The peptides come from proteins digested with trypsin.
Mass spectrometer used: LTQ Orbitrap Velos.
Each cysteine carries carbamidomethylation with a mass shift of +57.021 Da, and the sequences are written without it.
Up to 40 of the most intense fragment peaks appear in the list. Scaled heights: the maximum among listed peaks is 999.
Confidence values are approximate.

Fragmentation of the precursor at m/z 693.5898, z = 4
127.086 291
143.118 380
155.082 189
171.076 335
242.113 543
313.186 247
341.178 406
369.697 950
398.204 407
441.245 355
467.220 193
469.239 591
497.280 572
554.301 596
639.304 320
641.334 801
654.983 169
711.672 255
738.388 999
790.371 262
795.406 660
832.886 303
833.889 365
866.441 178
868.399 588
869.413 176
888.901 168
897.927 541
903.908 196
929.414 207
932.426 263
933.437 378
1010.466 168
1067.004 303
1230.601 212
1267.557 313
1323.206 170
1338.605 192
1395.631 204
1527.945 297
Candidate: GIP(ox)GAVGAP(ox)GPAGASGDRGEAGAAGPSGPAGPR (confidence 0.65)
Fragment ions:
127.086 internal GP-CO
143.118 a2
155.082 internal GP
171.076 internal P(ox)G
242.113 internal P(ox)GA
313.186 a4
341.178 b4
369.697 y8++
398.204 y9++
467.220 internal P(ox)GPAGA
469.239 y11++
497.280 y5
554.301 y6
641.334 y7
654.983 y23+++
711.672 y25+++
738.388 y8
790.371 y18++
795.406 y9
833.889 y19++
866.441 y10
869.413 y20++
888.901 y21-H2O++
897.927 y21++
933.437 y22++
1010.466 y24++
1067.004 y25++